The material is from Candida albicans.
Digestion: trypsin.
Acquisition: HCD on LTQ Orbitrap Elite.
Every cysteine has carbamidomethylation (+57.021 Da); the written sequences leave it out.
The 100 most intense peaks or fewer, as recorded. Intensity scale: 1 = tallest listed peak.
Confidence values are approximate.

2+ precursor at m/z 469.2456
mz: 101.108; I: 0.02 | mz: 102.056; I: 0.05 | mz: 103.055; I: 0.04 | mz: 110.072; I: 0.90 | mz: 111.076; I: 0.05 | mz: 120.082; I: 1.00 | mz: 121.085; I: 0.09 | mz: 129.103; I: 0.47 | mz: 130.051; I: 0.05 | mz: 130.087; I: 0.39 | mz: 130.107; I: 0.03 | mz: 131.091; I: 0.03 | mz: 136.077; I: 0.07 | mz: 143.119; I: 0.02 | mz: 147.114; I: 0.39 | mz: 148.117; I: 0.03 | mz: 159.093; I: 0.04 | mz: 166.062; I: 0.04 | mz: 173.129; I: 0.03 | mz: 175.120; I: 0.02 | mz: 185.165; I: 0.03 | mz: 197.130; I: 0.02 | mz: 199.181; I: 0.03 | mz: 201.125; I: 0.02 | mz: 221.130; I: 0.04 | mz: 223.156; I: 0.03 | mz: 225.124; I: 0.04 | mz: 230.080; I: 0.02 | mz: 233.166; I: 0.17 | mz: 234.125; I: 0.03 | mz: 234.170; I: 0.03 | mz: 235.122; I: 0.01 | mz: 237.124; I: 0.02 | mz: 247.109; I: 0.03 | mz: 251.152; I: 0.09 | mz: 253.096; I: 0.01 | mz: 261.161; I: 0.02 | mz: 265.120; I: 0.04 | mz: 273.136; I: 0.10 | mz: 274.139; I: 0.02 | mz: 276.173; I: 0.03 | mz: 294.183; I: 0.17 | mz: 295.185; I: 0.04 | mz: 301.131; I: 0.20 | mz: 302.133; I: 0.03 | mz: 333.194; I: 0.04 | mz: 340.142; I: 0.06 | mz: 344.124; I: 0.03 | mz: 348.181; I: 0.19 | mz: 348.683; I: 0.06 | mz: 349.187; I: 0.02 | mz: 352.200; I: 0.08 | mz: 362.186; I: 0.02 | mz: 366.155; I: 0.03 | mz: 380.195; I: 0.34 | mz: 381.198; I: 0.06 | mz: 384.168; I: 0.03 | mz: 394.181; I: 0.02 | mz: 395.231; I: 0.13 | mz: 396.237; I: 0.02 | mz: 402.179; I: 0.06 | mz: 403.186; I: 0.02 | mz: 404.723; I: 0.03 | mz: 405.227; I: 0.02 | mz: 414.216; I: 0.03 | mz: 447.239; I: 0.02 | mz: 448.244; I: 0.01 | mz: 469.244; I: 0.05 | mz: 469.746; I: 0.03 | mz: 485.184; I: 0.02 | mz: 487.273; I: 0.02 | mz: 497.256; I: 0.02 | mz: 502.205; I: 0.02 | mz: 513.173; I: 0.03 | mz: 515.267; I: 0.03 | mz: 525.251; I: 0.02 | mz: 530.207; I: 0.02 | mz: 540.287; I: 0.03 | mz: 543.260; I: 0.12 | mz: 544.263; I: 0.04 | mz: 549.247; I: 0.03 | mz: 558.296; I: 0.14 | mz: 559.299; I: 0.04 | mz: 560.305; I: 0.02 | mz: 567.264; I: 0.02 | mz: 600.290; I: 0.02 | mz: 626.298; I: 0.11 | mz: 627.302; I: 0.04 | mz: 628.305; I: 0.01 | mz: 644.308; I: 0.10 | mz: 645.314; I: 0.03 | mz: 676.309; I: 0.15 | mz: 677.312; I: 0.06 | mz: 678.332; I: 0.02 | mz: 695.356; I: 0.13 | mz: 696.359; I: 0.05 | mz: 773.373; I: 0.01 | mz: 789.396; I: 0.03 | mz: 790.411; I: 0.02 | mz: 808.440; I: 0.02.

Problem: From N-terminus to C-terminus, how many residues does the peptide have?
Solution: Peptide length = 7 residues.

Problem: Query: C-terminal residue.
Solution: Lysine (K).

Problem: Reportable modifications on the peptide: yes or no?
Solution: Yes, it has acetylation on the N-terminus.

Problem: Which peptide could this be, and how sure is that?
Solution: [+42.0106]-SLHYTFK (0.99)

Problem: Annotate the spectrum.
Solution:
ion	m/z
immonium K	101.11
a1	102.06
immonium H	110.07
immonium H iso1	111.08
immonium F	120.08
immonium F iso1	121.09
y1-H2O	129.10
b1	130.05
y1-NH3	130.09
y1-H2O iso1	130.11
y1-NH3 iso1	131.09
immonium Y	136.08
y1	147.11
y1 iso1	148.12
int(LH-CO)	223.16
b2-H2O	225.12
int(YT-CO)	237.12
int(YT-H2O)	247.11
int(LH)	251.15
int(YT)	265.12
int(HY-CO)	273.14
int(HY-CO) iso1	274.14
y2-H2O	276.17
y2	294.18
y2 iso1	295.19
int(HY)	301.13
int(HY) iso1	302.13
y5²⁺	348.18
y5²⁺ iso1	348.68
y5²⁺ iso2	349.19
a3	352.20
b3-H2O	362.19
b3	380.20
b3 iso1	381.20
int(HYT-H2O)	384.17
y3	395.23
y3 iso1	396.24
int(HYT)	402.18
int(HYT) iso1	403.19
y6²⁺	404.72
y6²⁺ iso1	405.23
int(LHY)	414.22
parent²⁺	469.24
parent²⁺ iso1	469.75
a4	515.27
b4-H2O	525.25
y4-H2O	540.29
b4	543.26
b4 iso1	544.26
int(HYTF)	549.25
y4	558.30
y4 iso1	559.30
y4 iso2	560.31
b5-H2O	626.30
b5-H2O iso1	627.30
b5-H2O iso2	628.31
b5	644.31
b5 iso1	645.31
y5-NH3	678.33
y5	695.36
y5 iso1	696.36
b6-H2O	773.37
y6	808.44

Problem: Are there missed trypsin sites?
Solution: No.

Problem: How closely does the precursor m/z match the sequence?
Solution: With a calculated m/z of 469.2425, the error comes to +6.5 ppm.

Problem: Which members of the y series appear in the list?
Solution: y1, y2, y3, y4, y5 and y6.